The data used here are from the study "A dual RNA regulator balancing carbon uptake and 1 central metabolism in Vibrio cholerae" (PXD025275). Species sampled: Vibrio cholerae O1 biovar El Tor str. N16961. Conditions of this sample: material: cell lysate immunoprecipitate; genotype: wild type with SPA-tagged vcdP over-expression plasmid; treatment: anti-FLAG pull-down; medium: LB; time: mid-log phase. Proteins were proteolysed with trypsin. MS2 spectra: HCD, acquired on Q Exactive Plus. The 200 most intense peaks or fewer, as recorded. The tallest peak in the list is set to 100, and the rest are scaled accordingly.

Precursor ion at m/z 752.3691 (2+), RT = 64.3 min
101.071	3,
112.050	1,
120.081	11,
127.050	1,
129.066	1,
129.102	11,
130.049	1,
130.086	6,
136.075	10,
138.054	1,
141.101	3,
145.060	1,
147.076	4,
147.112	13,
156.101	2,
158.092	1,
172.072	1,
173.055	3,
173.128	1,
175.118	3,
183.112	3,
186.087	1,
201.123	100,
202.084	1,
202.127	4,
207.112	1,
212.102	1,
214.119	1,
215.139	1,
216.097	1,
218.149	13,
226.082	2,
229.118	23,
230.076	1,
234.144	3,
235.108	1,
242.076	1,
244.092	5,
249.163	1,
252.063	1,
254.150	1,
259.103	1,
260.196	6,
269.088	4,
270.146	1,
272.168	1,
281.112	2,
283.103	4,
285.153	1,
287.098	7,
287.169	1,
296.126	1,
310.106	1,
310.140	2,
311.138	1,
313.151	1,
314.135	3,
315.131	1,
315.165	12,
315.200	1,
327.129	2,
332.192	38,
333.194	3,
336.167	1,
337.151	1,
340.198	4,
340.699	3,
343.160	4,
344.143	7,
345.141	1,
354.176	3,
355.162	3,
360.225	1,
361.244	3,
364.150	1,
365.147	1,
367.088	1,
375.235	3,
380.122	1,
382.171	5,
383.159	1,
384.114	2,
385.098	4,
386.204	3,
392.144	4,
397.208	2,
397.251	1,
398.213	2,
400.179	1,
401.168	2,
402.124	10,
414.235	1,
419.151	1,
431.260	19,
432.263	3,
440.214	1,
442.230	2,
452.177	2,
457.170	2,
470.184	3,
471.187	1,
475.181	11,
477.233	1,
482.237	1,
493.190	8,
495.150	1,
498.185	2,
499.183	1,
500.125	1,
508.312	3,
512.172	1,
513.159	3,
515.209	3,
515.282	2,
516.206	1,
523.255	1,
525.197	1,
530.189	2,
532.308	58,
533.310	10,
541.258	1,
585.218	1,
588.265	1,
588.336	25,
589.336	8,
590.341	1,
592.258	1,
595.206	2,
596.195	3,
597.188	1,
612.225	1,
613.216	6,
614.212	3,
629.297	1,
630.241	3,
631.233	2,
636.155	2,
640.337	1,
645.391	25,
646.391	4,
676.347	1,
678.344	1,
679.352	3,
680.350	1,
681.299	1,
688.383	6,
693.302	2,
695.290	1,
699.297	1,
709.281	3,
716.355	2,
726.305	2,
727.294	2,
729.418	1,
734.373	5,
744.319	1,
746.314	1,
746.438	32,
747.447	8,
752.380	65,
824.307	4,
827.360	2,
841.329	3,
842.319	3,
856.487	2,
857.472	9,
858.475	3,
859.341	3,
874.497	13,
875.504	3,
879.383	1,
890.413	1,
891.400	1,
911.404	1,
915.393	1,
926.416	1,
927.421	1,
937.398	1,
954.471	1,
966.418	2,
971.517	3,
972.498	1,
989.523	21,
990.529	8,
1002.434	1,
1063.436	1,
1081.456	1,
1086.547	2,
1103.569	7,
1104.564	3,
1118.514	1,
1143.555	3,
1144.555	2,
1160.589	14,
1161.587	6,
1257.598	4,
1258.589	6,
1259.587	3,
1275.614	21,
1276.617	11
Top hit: DIDGNDQTITVNAK
Confidence: almost certain, 99%
Molecular formula: C61H102N18O26
Mass error: +1.6 ppm
Bond coverage: 12 of 13
Protein match: Flagellin D (flaD, P0C6C6)
Protein positions: 201-214
Species: Vibrio cholerae
Neutral mass: 1502.724 Da
Peak identities: 101.071 imm Q; 129.102 y1-H2O; 130.086 y1-NH3; 145.060 int(DG-CO); 147.112 y1; 158.092 int(NA-CO); 172.072 int(GN); 173.055 int(DG); 186.087 int(NA); 201.123 a2; 202.084 int(ND-CO); 202.127 a2 isotope; 214.119 int(VN); 215.139 int(TI); 216.097 int(DQ-CO); 218.149 y2; 229.118 b2; 230.076 int(ND); 244.092 int(DQ); 285.153 int(VNA); 287.098 int(DGN); 315.165 y3-NH3; 327.129 int(DQT-H2O); 332.192 y3; 333.194 y3 isotope; 344.143 b3; 345.141 int(DQT); 383.159 b4-H2O; 386.204 int(TVNA); 400.179 int(IDGN); 401.168 b4; 402.124 int(DGND); 414.235 y4-NH3; 431.260 y4; 432.263 y4 isotope; 498.185 b5-NH3; 515.209 b5; 515.282 y5-NH3; 532.308 y5; 533.310 y5 isotope; 612.225 b6-H2O; 630.241 b6; 645.391 y6; 646.391 y6 isotope; 729.418 y7-NH3; 746.438 y7; 747.447 y7 isotope; 841.329 b8-H2O; 842.319 b8-NH3; 856.487 y8-H2O; 857.472 y8-NH3; 858.475 y8-NH3 isotope; 859.341 b8; 874.497 y8; 875.504 y8 isotope; 971.517 y9-H2O; 972.498 y9-NH3; 989.523 y9; 990.529 y9 isotope; 1086.547 y10-NH3; 1103.569 y10; 1104.564 y10 isotope; 1143.555 y11-NH3; 1144.555 y11-NH3 isotope; 1160.589 y11; 1161.587 y11 isotope; 1257.598 y12-H2O; 1258.589 y12-NH3; 1259.587 y12-NH3 isotope; 1275.614 y12; 1276.617 y12 isotope